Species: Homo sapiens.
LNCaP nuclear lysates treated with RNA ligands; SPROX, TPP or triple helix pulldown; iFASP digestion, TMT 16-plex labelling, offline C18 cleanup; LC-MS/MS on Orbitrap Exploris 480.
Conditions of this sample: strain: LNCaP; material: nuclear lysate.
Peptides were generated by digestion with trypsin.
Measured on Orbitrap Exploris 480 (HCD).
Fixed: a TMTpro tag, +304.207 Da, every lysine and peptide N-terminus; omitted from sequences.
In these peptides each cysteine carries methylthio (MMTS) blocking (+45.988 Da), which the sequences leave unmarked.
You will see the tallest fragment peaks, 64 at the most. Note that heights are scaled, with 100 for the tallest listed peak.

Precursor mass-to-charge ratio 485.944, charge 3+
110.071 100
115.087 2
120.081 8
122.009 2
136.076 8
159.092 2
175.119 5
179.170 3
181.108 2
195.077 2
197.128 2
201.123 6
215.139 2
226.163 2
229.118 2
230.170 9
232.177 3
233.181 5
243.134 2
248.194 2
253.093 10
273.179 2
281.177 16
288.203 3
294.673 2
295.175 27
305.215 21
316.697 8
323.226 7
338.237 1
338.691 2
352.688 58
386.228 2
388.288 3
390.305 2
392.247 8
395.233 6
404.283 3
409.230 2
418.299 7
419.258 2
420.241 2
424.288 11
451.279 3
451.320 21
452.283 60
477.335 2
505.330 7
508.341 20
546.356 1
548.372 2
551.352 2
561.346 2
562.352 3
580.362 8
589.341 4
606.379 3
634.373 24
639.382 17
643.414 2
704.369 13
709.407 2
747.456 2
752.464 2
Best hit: FHDIMGK
Reliability: 0.98
PTMs: only the fixed ones
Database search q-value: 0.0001
From protein: DAZ-associated protein 1 (DAZAP1, Q96EP5)
Protein positions: 175-181
Taxon: Homo sapiens
Neutral mass: 1454.810 Da
Termini: one end was not made by the enzyme
Peak annotations:
451.320 y1
226.163 y1++
508.341 y2
639.382 y3
752.464 y4
452.283 b1
589.341 b2
295.175 b2++
704.369 b3
352.688 b3++
409.230 b4++
424.288 a1
561.346 a2
201.123 int(DI-CO)
229.118 int(DI)
253.093 int(HD)
110.071 Imm-H
120.081 Imm-F
305.215 tag ion